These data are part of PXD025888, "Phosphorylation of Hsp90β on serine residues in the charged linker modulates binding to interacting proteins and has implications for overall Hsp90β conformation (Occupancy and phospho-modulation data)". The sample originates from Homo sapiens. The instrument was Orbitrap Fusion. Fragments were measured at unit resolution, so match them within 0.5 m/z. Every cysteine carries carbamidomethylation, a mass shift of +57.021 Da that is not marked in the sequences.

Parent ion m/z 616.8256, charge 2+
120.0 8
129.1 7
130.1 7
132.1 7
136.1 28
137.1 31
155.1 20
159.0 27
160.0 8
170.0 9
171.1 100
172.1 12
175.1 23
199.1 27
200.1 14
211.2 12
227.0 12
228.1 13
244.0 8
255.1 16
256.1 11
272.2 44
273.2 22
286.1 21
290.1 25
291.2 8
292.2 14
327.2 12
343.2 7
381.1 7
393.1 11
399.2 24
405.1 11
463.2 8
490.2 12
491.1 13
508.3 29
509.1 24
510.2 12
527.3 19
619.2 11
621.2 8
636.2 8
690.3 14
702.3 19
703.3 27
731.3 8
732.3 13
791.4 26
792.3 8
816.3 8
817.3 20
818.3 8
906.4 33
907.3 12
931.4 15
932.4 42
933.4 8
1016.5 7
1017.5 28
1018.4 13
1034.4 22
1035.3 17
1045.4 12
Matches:
1. VVQDTYQIMK(+8) (99%)
Modified residues: a heavy SILAC label on K10
Chemical formula: C48[13C]6H89N11[15N]2O17S
Calculated mass: 1231.6362 Da
Explained intensity: 46%
Bonds covered: 8 of 9
From protein: Hepatocyte growth factor-regulated tyrosine kinase substrate (HGS, O14964)
Residues: 127-136
Taxon: Homo sapiens
Neutral mass: 1231.637 Da
Stretches of unproven order: none
Ion assignments:
| m/z | ion |
|---|---|
| 171.1 | a2 |
| 906.4 | y7 |
| 137.1 | y1-H2O |
| 136.1 | imm Y |
| 1017.5 | y8-NH3 |
| 199.1 | b2 |
| 791.4 | y6 |
| 399.2 | y3 |
| 1034.4 | y8 |
| 286.1 | y2 |
| 155.1 | y1 |
| 817.3 | b7-NH3 |
| 527.3 | y4 |
| 1035.3 | y8 13C |
| 690.3 | y5 |
| 1018.4 | y8-NH3 13C |
| 907.3 | y7 13C |
| 327.2 | b3 |
| 818.3 | b7-NH3 13C |
| 816.3 | b7-H2O |
| 792.3 | y6 13C |
| 1016.5 | y8-H2O |
| 381.1 | y3-H2O |